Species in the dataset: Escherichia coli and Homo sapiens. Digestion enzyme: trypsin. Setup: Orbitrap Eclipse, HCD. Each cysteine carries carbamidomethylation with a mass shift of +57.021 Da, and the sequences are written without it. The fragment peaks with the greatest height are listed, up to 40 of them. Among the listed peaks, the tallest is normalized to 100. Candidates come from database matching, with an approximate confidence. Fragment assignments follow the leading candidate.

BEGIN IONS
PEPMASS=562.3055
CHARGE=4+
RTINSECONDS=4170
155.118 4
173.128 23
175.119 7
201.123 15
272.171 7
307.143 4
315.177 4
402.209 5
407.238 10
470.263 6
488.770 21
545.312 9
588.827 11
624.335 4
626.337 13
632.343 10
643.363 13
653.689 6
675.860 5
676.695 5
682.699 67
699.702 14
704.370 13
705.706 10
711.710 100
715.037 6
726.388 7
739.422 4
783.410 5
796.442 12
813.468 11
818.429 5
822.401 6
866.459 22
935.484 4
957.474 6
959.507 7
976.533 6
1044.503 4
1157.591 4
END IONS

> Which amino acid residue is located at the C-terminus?
Arginine, i.e. R.

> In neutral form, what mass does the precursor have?
Computed: 2245.193 Da. Method: (m/z − 1.00728) × 4.

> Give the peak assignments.
y1 +R 175.119, y2 +P 272.171, y6 643.363, y8 +GL 813.468, y8^2 407.238, y9 +Y 976.533, y9^2 488.770, y10^2 +L 545.312, y11^2 +S 588.827, y12^2 +S 632.343, y13^2 +S 675.860, y14^2 +G 704.370, y20^3 653.689, y21^3 +S 682.699, y22^3 +S 711.710, b2 +LS 201.123, b8 726.388, b13 1157.591, b19^2 866.459, y6-17 626.337, y7-17 739.422, y8-17 796.442, y9-17 959.507, a2 173.128, int SAR 315.177, int SSAR 402.209

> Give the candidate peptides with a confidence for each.
LSSARPGGLGSSSLYGLGASRPR
How sure: very strong, 99%

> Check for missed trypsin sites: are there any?
Zero missed sites.